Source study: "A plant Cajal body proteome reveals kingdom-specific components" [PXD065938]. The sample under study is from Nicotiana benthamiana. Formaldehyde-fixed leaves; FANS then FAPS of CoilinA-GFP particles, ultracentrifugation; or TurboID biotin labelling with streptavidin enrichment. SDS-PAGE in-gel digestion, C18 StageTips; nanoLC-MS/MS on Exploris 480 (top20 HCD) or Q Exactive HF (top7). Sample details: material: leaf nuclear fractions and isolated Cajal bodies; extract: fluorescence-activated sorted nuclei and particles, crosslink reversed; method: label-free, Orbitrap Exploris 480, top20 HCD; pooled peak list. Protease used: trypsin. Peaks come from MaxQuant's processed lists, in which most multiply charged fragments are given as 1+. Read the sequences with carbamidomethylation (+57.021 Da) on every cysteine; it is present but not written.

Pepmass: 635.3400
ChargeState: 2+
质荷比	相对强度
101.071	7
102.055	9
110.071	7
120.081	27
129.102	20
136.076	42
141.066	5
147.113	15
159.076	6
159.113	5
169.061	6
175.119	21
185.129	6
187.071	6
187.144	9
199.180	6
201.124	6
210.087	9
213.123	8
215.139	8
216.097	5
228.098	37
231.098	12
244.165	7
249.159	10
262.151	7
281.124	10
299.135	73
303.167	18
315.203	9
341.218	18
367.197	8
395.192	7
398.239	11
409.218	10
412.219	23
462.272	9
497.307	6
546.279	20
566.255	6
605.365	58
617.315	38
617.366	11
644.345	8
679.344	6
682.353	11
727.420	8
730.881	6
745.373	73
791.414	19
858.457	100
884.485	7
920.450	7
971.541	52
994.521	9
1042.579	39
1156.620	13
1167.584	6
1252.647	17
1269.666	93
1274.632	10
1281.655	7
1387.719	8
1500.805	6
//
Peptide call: [+42.0106]-ANALLQAHFSR (confidence 70%)
Peaks accounted for: 101.071 Q immonium, 110.071 H immonium, 120.081 F immonium, 175.119 y1, 185.129 internal AL, 210.087 b2-H2O, 228.098 b2, 262.151 y2, 281.124 b3-H2O, 299.135 b3, 395.192 b4-NH3, 409.218 y3, 412.219 b4, 546.279 y4, 617.315 y5, 745.373 y6, 858.457 y7, 971.541 y8, 1042.579 y9, 1156.620 y10, 1269.666 precursor